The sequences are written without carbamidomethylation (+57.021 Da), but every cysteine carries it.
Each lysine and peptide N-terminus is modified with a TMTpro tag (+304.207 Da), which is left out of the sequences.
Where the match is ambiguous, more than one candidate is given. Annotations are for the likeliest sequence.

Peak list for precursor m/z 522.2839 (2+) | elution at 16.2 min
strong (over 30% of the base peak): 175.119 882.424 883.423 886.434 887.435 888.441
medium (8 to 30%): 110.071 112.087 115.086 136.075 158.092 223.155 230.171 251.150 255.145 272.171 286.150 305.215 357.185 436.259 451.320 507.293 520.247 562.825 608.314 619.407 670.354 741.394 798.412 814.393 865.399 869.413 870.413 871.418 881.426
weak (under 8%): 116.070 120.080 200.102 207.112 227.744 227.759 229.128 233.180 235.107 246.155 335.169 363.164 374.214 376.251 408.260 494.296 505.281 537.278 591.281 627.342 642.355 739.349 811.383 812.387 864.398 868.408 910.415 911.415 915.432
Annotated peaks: 175.119 -> y_1+ | 246.155 -> y_2+ | 374.214 -> y_4+ | 537.278 -> y_5+ | 608.314 -> y_6+ | 436.259 -> b_1+ | 507.293 -> b_2+ | 670.354 -> b_3+ | 741.394 -> b_4+ | 798.412 -> b_5+ | 158.092 -> y_1-NH3+ | 229.128 -> y_2-NH3+ | 286.150 -> y_3-NH3+ | 357.185 -> y_4-NH3+ | 520.247 -> y_5-NH3+ | 408.260 -> a_1+ | 642.355 -> a_3+ | 200.102 -> int. AGA | 363.164 -> int. AYAG | 112.087 -> immonium R-NH3 | 136.075 -> immonium Y | 305.215 -> whole tag
Candidates:
#1 MAYAGAR (near certain)
Mods: only the fixed ones
Bond coverage: 6 of 6
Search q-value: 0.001
Source protein: Malate dehydrogenase, mitochondrial (MDH2, P40926)
Protein's organism: Homo sapiens
Precursor neutral mass: 1042.553 Da
Specificity: one end was not made by the enzyme
Residues the ladder does not order: none

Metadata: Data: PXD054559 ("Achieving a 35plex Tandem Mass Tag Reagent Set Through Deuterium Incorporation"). The sample was sourced from Homo sapiens. The digest was prepared with trypsin. How were the ions fragmented? By HCD.